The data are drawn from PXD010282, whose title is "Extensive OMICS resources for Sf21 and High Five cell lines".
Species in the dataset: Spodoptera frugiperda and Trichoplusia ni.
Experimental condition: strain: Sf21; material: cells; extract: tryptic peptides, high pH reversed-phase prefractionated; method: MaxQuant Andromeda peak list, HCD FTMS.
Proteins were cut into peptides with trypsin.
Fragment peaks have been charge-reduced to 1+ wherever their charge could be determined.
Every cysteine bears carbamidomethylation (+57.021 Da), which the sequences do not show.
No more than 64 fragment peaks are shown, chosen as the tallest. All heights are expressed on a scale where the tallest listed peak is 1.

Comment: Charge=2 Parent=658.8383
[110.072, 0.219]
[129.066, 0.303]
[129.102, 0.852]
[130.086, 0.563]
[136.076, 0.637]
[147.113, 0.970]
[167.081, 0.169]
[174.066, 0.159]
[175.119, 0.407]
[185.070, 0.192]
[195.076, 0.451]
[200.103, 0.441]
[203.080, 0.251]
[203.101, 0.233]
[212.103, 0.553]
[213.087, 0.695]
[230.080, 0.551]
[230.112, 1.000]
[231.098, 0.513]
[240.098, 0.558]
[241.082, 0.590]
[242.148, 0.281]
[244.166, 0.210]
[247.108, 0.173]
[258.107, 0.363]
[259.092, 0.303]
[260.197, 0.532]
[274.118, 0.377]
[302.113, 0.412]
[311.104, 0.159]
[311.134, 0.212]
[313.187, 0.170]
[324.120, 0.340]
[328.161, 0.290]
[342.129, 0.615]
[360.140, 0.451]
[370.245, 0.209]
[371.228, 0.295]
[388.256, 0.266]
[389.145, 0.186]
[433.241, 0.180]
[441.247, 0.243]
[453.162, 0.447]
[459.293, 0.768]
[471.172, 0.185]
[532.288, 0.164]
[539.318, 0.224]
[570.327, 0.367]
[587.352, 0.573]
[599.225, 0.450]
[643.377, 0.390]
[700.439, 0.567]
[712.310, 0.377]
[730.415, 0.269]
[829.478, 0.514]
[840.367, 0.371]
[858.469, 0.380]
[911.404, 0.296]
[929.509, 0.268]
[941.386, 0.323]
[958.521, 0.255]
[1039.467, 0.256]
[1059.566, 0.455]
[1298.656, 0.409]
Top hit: QETEEIQAQIK
Match confidence: 99%
Modifications: none; Intensity explained: 64%; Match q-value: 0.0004; Protein's organism: Spodoptera frugiperda; Residues whose order the peaks leave open: Q1-E2
Fragment assignments:
* 129.102 = y1-18
* 130.086 = y1-17
* 147.113 = y1
* 200.103 = internal QA
* 203.101 = internal ET-28
* 213.087 = internal ET-18
* 230.112 = a2
* 231.098 = internal ET
* 240.098 = b2-18
* 241.082 = b2-17
* 242.148 = internal IQ
* 258.107 = b2
* 259.092 = internal EE
* 260.197 = y2
* 313.187 = internal IQA
* 328.161 = internal QAQ
* 342.129 = b3-17
* 360.140 = internal ETE
* 370.245 = y3-18
* 371.228 = y3-17
* 388.256 = y3
* 441.247 = internal IQAQ
* 459.293 = y4
* 471.172 = b4-17
* 570.327 = y5-17
* 587.352 = y5
* 599.225 = b5-18
* 700.439 = y6
* 712.310 = b6-18
* 829.478 = y7
* 840.367 = b7-18
* 911.404 = b8-18
* 958.521 = y8
* 1039.467 = b9-18
* 1059.566 = y9